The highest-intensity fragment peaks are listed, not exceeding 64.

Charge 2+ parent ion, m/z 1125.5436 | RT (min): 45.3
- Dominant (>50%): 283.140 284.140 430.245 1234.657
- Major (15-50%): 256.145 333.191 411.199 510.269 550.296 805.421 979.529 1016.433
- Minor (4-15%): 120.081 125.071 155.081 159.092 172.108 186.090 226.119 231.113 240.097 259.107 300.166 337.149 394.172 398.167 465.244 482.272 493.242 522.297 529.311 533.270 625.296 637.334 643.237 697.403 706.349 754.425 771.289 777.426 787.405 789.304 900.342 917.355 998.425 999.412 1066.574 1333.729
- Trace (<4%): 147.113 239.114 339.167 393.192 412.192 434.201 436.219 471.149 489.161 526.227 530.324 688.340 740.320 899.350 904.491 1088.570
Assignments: {"147.113": "y1", "333.191": "y2", "430.245": "y3", "529.311": "y4", "697.403": "y6", "754.425": "y7", "979.529": "y9", "1066.574": "y10", "1234.657": "y12", "1333.729": "y13", "789.304": "b7", "917.355": "b8", "1016.433": "b9", "259.107": "b2-H2O", "489.161": "b4-H2O", "643.237": "b6-H2O", "771.289": "b7-H2O", "899.350": "b8-H2O", "900.342": "b8-NH3", "998.425": "b9-H2O", "999.412": "b9-NH3", "155.081": "PG internal", "226.119": "PQ internal", "256.145": "PW-CO internal", "283.140": "PGQ internal", "284.140": "PW internal", "398.167": "DPGQ internal", "411.199": "PGQQ internal", "510.269": "PGQQV internal", "550.296": "PQGPAV internal", "120.081": "immonium F", "159.092": "immonium W"}
Candidate sequences:
  EFDDPGQQVPASPQGPAVPWK: high, 99%
Calculated monoisotopic mass: 2249.0753 Da | Mass error: -1.2 ppm | Bonds covered: 11 of 20 | Source protein: Zinc finger protein 397 (ZNF397, Q8NF99) | Taxon: Homo sapiens

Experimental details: The sample was obtained from Homo sapiens. The peptides result from digestion with trypsin. Fragmented by HCD.